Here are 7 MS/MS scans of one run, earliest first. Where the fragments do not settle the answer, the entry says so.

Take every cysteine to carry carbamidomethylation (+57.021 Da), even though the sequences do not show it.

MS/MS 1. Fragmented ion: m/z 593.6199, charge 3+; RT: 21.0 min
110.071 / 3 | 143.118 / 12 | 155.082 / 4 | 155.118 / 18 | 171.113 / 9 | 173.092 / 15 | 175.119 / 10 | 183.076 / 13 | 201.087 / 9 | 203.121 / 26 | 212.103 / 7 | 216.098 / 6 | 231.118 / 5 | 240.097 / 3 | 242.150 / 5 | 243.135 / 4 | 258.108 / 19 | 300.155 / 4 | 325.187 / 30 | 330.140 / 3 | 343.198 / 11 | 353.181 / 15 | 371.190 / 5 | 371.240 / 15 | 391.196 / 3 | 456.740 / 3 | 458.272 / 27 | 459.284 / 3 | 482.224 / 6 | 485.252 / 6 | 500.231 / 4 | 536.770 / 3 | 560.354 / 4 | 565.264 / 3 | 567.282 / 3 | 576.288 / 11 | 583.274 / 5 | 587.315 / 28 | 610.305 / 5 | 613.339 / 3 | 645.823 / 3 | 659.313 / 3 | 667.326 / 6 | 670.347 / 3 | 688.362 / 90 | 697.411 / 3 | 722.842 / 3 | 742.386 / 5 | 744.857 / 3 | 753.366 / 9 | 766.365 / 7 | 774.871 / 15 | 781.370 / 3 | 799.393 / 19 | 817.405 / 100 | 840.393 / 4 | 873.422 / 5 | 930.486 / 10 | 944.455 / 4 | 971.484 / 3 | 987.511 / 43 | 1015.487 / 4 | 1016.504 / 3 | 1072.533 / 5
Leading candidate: VMSQNFTNCHTK(carb)IR - doubtful
Peak labels: 175.119 y1, 560.354 y4, 697.411 y5, 971.484 y7, 1072.533 y8, 536.770 y8^2, 610.305 y9^2, 667.326 y10^2, 774.871 y12^2, 840.393 y13^2, 231.118 b2, 722.842 y11-17^2, 766.365 y12-17^2, 203.121 a2, 110.071 imm H

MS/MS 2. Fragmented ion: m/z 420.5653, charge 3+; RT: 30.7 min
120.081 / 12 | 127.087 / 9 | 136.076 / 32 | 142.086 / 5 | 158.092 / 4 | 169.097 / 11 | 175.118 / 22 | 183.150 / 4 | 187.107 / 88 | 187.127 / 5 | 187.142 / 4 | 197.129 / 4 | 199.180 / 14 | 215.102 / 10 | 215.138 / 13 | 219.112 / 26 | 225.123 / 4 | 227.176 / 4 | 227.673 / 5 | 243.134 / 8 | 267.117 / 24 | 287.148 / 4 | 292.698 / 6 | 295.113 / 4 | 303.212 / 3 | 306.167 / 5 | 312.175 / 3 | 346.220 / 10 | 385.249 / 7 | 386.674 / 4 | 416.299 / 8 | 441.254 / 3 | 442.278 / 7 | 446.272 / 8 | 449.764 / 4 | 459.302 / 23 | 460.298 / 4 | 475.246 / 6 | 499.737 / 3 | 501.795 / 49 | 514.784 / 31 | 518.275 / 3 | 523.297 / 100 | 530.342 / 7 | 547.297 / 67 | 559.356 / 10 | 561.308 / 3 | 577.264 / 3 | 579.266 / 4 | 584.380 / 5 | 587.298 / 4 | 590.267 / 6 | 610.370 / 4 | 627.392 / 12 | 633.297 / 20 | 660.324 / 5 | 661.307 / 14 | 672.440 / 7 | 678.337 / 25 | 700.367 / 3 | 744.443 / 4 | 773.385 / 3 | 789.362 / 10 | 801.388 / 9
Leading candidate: DVFRDPALK(carb)R - fairly confident
Formula: C55H90N18O16 | Calculated mass: 1258.6782 Da | Intensity explained: 46% | From protein: Large ribosomal subunit protein eL27 (RPL27, P61353) | Residues: 99-108 | Stretches of unproven order: D1-V2
Peak labels: 175.118 y1, 346.220 y2, 459.302 y3, 530.342 y4, 627.392 y5, 449.764 y7^2, 523.297 y8^2, 215.102 b2, 518.275 b4, 633.297 b5, 801.388 b7, 158.092 y1-17, 442.278 y3-17, 610.370 y5-17, 441.254 y7-17^2, 514.784 y8-17^2, 187.107 a2, 169.097 PA internal, 120.081 imm F

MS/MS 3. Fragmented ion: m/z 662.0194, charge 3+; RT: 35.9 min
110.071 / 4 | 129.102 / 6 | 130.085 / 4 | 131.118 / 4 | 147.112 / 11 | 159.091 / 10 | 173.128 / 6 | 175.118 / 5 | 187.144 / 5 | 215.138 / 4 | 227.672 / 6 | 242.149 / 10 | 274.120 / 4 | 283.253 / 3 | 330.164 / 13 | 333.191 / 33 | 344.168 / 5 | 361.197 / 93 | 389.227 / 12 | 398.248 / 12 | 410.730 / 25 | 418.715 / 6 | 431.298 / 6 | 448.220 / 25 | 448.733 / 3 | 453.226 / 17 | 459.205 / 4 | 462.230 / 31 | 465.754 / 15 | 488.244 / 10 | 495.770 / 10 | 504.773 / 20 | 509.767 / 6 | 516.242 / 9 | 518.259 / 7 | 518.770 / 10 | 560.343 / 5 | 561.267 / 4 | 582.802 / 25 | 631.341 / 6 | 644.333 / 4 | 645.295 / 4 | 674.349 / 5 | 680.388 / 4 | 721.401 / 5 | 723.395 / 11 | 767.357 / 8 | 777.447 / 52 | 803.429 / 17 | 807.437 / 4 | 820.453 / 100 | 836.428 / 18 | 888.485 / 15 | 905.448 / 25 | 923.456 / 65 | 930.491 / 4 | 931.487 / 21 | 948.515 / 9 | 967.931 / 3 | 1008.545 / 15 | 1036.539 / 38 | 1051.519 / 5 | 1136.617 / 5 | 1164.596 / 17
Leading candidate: IQRPPEDSIQPYEK(carb)IK - fairly confident
Formula: C88H142N24O28 | Calculated mass: 1983.0425 Da | Intensity explained: 67% | From protein: UTP--glucose-1-phosphate uridylyltransferase (UGP2, Q16851) | Residues: 78-93 | Stretches of unproven order: I1-Q2, P4-E6, K14-I15
Peak labels: 147.112 y1, 431.298 y3, 560.343 y4, 723.395 y5, 820.453 y6, 410.730 y6^2, 948.515 y7, 242.149 b2, 398.248 b3, 721.401 b6, 361.197 b6^2, 836.428 b7, 418.715 b7^2, 923.456 b8, 462.230 b8^2, 1036.539 b9, 518.770 b9^2, 1164.596 b10, 582.802 b10^2, 631.341 b11^2, 129.102 y1-18, 130.085 y1-17, 803.429 y6-17, 930.491 y7-18, 931.487 y7-17, 465.754 y7-18^2, 905.448 b8-18, 453.226 b8-18^2, 509.767 b9-18^2, 1008.545 a9, 561.267 PYEK(carb) internal, 674.349 PYEK(carb)I internal

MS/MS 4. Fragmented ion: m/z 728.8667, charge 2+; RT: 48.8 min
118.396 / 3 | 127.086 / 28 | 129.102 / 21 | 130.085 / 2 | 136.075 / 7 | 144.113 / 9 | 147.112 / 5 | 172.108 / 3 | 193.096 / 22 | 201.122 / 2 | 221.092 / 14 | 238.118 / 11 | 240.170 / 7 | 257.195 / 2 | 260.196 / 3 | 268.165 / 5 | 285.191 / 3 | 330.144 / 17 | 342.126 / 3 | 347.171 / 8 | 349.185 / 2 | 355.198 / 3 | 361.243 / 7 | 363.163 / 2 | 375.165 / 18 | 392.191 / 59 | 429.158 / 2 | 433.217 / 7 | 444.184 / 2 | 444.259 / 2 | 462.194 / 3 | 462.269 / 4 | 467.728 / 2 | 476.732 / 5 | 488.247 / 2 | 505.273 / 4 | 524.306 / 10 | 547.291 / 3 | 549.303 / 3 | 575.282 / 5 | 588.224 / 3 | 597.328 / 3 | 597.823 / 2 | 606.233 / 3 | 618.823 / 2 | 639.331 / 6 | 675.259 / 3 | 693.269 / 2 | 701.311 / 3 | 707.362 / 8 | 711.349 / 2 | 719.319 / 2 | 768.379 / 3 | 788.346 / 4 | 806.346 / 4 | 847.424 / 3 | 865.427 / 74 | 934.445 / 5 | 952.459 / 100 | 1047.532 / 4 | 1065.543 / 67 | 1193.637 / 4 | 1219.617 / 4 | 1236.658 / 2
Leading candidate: GYK(carb)LSPEDYTLK - fairly confident
Formula: C66H101N15O22 | Calculated mass: 1455.7246 Da | Intensity explained: 75% | From protein: Cathepsin D (CTSD, P07339) | Residues: 346-357 | Stretches of unproven order: G1-Y2
Peak labels: 147.112 y1, 260.196 y2, 361.243 y3, 524.306 y4, 639.331 y5, 768.379 y6, 865.427 y7, 433.217 y7^2, 952.459 y8, 476.732 y8^2, 1065.543 y9, 618.823 y10^2, 221.092 b2, 392.191 b3, 505.273 b4, 129.102 y1-18, 130.085 y1-17, 847.424 y7-18, 934.445 y8-18, 467.728 y8-18^2, 1047.532 y9-18, 1219.617 y10-17, 375.165 b3-17, 488.247 b4-17, 575.282 b5-17, 193.096 a2, 201.122 LS internal, 257.195 K(carb)L-28 internal, 285.191 K(carb)L internal, 342.126 PED internal, 429.158 SPED internal, 719.319 PEDYTL internal, 136.075 imm Y

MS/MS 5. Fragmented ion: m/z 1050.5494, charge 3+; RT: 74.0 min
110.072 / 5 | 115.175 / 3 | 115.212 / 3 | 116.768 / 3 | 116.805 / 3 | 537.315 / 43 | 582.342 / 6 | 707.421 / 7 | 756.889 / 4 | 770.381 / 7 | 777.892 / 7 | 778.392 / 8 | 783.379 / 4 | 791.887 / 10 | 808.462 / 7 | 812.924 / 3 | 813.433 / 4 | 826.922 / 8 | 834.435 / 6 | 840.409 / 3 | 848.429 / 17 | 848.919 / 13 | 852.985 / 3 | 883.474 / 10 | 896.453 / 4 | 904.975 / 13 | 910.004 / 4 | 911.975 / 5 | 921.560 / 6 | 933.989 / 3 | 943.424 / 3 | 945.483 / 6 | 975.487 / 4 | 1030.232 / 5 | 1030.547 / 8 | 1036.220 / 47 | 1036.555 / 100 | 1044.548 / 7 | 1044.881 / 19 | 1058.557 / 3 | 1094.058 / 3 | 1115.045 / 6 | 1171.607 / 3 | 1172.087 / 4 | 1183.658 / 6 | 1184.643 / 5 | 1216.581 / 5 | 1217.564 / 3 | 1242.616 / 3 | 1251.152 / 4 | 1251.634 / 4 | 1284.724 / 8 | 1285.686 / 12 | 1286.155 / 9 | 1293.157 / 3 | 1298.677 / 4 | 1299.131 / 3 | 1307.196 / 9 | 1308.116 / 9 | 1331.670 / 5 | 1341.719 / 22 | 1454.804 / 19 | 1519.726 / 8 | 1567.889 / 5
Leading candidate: VYEGERPLTK(carb)DNHLLGTFDLTGIPPAPR - doubtful
Peak labels: 537.315 y5, 707.421 y7, 808.462 y8, 921.560 y9, 1183.658 y11, 1341.719 y13, 1454.804 y14, 1567.889 y15, 852.985 y16^2, 910.004 y17^2, 1331.670 b11, 791.887 b13^2, 848.429 b14^2, 904.975 b15^2, 1115.045 b19^2, 1171.607 b20^2, 783.379 b13-17^2, 896.453 b15-17^2, 975.487 b17-17^2, 1298.677 b23-17^2, 1044.548 p-18^3, 1044.881 p-17^3, 110.072 imm H

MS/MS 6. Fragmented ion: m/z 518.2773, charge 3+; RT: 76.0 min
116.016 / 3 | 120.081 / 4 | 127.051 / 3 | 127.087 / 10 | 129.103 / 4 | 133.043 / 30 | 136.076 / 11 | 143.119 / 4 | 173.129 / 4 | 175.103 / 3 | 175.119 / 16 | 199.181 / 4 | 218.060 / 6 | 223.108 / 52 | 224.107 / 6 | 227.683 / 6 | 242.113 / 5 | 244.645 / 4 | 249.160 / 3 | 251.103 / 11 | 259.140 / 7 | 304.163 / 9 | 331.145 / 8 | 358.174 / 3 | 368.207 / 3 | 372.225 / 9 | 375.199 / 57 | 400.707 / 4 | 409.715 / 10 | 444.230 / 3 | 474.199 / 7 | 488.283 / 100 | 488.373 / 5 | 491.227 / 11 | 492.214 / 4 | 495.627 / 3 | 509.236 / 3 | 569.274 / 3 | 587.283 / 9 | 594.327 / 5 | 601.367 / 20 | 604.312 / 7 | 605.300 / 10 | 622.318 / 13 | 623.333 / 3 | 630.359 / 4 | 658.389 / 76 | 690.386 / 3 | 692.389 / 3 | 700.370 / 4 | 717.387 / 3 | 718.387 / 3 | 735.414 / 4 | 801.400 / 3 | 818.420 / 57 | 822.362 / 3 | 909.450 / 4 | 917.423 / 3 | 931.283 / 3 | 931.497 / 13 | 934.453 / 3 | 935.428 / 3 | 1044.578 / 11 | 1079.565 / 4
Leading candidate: SYSK(carb)LLCGLLAER - leaning; else (carb)-SYSKLLCGLLAER - doubtful
From protein: Macrophage migration inhibitory factor (MIF, P14174) | Residues: 75-87
Peak labels, assuming the first: 175.119 y1, 304.163 y2, 375.199 y3, 488.283 y4, 244.645 y4^2, 601.367 y5, 658.389 y6, 818.420 y7, 409.715 y7^2, 931.497 y8, 1044.578 y9, 251.103 b2, 509.236 b4, 622.318 b5, 368.207 b6^2, 358.174 y3-17, 801.400 y7-17, 400.707 y7-18^2, 491.227 b4-18, 492.214 b4-17, 604.312 b5-18, 605.300 b5-17, 717.387 b6-18, 934.453 b8-18, 935.428 b8-17, 223.108 a2, 594.327 a5, 218.060 CG internal, 259.140 SK(carb) internal, 331.145 LCG internal, 372.225 SK(carb)L internal, 444.230 LLCG internal, 133.043 imm C(cam), 136.076 imm Y

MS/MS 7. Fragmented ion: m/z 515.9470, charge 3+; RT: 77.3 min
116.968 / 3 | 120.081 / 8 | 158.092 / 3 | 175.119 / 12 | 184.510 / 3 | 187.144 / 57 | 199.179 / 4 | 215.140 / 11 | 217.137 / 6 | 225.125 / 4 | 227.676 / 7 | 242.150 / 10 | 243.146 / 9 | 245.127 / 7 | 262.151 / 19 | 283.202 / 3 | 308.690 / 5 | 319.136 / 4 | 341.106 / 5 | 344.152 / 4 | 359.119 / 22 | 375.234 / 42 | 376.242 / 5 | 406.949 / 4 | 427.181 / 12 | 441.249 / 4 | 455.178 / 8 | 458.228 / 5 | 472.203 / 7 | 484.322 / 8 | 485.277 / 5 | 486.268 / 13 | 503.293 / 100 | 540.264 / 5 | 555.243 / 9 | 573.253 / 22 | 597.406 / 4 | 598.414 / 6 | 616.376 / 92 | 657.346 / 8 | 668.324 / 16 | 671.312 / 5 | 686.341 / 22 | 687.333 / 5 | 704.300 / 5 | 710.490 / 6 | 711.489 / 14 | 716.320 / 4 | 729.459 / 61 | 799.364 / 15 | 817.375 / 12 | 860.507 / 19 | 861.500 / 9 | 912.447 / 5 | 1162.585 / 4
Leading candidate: TIQN(deam)DIMLLQLSR - fairly confident; else TIQ(deam)NDIMLLQLSR - doubtful
Formula: C66H116N18O22S | Calculated mass: 1544.8232 Da | Intensity explained: 79% | From protein: Cathepsin G (CTSG, P08311) | Residues: 104-116 | Stretches of unproven order: T1-I2, Q3-N4
Peak labels, assuming the first: 175.119 y1, 262.151 y2, 375.234 y3, 503.293 y4, 616.376 y5, 308.690 y5^2, 729.459 y6, 860.507 y7, 215.140 b2, 458.228 b4, 573.253 b5, 686.341 b6, 817.375 b7, 158.092 y1-17, 245.127 y2-17, 485.277 y4-18, 486.268 y4-17, 243.146 y4-18^2, 657.346 y11-18^2, 555.243 b5-18, 668.324 b6-18, 799.364 b7-18, 912.447 b8-18, 187.144 a2, 242.150 IQ internal, 359.119 QN(deam)D internal, 472.203 IQN(deam)D internal

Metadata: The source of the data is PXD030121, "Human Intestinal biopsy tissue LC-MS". The sample analysed here came from Homo sapiens. Biopsy ground in liquid nitrogen, TCA/acetone precipitation, urea solubilisation, reduction/alkylation, trypsin digestion; EASY-nLC 1200 nanoflow LC, Orbitrap Exploris 480, label-free. Sample details: material: colon biopsy tissue; clinical group: severe ulcerative colitis; treatment: none (no infliximab history). The digestion used trypsin. Instrument: Orbitrap Exploris 480, HCD.